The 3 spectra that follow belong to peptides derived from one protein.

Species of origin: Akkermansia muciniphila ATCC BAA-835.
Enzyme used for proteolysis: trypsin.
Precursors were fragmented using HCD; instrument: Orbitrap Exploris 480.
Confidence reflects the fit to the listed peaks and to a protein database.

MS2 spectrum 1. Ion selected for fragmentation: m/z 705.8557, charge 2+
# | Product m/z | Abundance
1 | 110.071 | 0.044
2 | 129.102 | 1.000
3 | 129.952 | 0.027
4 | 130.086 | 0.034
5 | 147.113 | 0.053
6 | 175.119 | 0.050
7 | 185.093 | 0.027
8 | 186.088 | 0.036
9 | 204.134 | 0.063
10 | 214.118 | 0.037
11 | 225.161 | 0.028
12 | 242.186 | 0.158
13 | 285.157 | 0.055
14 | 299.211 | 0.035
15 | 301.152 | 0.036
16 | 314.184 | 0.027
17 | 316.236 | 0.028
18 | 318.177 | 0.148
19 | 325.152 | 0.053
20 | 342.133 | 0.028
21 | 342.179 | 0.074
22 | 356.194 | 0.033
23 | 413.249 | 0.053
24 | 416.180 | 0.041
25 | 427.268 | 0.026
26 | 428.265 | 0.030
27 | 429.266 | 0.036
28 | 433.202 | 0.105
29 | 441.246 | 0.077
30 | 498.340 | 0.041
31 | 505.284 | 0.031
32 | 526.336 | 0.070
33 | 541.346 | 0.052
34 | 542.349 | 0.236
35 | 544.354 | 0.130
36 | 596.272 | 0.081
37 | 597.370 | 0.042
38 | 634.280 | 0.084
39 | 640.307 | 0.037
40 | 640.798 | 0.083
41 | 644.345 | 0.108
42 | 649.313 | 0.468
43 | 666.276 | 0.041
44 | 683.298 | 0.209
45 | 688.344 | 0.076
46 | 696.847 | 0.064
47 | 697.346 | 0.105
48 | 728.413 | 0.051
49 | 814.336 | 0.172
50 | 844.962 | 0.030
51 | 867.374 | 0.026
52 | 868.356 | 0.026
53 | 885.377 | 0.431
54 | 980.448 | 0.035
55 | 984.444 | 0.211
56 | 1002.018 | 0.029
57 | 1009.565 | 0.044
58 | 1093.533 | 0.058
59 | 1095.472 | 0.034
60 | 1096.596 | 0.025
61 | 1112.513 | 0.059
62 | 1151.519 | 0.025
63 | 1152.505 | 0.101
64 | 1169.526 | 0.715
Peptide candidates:
1. IKGQVAMSYDNGK - almost certain
Fragment matches:
y1-18 129.10
y1-17 130.09
y1 147.11
int GQ 186.09
y2 204.13
b2-17 225.16
b2 242.19
int GQV 285.16
b3 299.21
y3-17 301.15
int KGQ 314.18
y3 318.18
b7-17^2+ 356.19
int KGQV 413.25
y4-17 416.18
b4 427.27
y4 433.20
a5 498.34
b5 526.34
y5 596.27
b6 597.37
y12-18^2+ 640.31
y12-17^2+ 640.80
y12^2+ 649.31
y6-17 666.28
y6 683.30
precursor-18^2+ 696.85
precursor-17^2+ 697.35
b7 728.41
y7 814.34
y8-18 867.37
y8-17 868.36
y8 885.38
y9 984.44
b10 1093.53
y10-17 1095.47
y10 1112.51
y11-18 1151.52
y11-17 1152.51
y11 1169.53

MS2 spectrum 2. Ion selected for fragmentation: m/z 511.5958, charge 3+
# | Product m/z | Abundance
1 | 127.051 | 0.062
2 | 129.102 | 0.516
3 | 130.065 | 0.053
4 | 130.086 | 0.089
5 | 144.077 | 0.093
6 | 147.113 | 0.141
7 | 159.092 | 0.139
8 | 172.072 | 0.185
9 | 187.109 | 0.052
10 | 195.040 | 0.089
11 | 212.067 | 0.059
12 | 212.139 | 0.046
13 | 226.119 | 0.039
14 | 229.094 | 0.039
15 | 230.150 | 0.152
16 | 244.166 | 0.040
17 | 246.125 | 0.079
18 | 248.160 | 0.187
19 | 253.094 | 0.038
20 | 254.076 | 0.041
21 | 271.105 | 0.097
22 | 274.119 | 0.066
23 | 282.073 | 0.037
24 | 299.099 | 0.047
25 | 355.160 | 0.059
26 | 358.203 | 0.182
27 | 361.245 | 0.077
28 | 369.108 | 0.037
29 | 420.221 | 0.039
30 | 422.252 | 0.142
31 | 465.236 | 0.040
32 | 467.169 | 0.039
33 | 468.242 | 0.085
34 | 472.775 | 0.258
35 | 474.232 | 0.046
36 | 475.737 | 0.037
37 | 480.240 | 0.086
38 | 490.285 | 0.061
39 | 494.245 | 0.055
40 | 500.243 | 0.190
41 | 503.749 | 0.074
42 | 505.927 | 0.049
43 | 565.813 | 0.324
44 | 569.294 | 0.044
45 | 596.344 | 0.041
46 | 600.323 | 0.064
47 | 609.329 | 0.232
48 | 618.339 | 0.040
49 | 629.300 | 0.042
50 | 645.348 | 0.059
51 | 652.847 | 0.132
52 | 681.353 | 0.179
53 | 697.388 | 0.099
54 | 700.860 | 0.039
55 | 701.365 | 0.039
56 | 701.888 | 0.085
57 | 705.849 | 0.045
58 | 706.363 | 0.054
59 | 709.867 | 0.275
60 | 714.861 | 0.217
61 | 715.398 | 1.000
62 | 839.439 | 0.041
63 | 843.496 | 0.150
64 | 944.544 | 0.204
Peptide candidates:
1. NGGSSWTKPQEITK - almost certain
Fragment matches:
y1-18 129.10
y1-17 130.09
a2 144.08
y1 147.11
Imm-W 159.09
b2 172.07
b3-17 212.07
int PQ 226.12
b3 229.09
y2-18 230.15
int SW-28 246.13
y2 248.16
int SW 274.12
b4-17 299.10
int PQE 355.16
y6^2+ 358.20
y3 361.25
y7^2+ 422.25
int PQEI 468.24
y8^2+ 472.78
y4 490.29
y9^2+ 565.81
int PQEIT 569.29
y10-18^2+ 600.32
y10^2+ 609.33
y5 618.34
y11^2+ 652.85
y12^2+ 681.35
y6-18 697.39
y13-18^2+ 700.86
y13-18^2+ isotope 701.37
y13^2+ 709.87
y6 715.40
y7 843.50
y8 944.54

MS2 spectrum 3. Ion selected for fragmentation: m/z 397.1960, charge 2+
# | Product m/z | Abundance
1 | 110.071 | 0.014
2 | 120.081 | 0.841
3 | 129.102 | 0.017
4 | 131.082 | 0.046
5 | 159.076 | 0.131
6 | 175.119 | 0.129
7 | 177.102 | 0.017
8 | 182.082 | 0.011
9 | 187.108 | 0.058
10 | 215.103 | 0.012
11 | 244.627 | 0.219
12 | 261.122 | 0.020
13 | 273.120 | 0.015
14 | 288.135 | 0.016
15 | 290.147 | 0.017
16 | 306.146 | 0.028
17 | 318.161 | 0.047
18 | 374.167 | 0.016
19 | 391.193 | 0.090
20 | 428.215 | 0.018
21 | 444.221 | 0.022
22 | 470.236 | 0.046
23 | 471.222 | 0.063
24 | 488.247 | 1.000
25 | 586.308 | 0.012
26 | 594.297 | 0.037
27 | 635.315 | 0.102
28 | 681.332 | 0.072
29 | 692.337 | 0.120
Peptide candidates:
1. TGFPTDR - almost certain
Fragment matches:
Imm-F 120.08
a2 131.08
b2 159.08
y1 175.12
y4^2+ 244.63
y2-17 273.12
b3-18 288.14
y2 290.15
b3 306.15
y5^2+ 318.16
y3-17 374.17
y3 391.19
y4-18 470.24
y4-17 471.22
y4 488.25
y5 635.32
y6 692.34

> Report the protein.
exo-alpha-sialidase (Amuc_0625, B2UPI5).

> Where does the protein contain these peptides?
TGFPTDR (43-49), NGGSSWTKPQEITK (173-186), IKGQVAMSYDNGK (339-351).

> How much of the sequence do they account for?
34 of the 419 residues, or 8%.